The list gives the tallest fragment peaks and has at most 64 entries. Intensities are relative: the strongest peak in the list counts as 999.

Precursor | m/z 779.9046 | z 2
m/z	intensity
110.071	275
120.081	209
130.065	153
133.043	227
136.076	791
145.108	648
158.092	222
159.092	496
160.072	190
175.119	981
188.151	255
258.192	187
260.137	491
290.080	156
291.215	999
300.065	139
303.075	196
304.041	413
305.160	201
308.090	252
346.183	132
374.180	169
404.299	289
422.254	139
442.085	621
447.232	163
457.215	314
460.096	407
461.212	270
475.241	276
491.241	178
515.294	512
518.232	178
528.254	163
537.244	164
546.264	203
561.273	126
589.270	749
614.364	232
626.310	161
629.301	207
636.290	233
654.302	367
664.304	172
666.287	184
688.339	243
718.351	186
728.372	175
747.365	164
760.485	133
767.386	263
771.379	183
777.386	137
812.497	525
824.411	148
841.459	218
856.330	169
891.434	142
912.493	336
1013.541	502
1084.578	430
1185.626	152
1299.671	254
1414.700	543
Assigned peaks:
y1 +R	175.119
y6	728.372
y7 +L	841.459
y8 +A	912.493
y9 +T	1013.541
y10 +A	1084.578
y11 +T	1185.626
y12 +N	1299.671
b1 +(+144.10)-D	260.137
b2 +N	374.180
b4 +TA	546.264
b6 +TA	718.351
y1-NH3	158.092
y2-NH3	305.160
b3-H2O	457.215
b4-H2O	528.254
b5-H2O	629.301
a2	346.183
a3	447.232
imm(F)	120.081
imm(Y)	136.076
cleaved tag	145.108
Match: (+144.10)-DNTATALSYGVFR - confident, 99%
Theoretical neutral mass: 1557.7909 Da
Precursor mass error: +2.4 ppm
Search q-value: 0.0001
Source protein: Hypoxia up-regulated protein 1 (Hyou1, Q9JKR6)
Species: Mus musculus
Stretches of unproven order: S8-F12

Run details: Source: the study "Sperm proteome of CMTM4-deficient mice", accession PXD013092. This sample is of Mus musculus origin. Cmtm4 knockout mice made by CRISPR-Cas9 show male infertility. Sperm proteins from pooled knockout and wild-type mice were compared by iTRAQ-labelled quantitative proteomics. Digest: trypsin. Spectra from Q Exactive.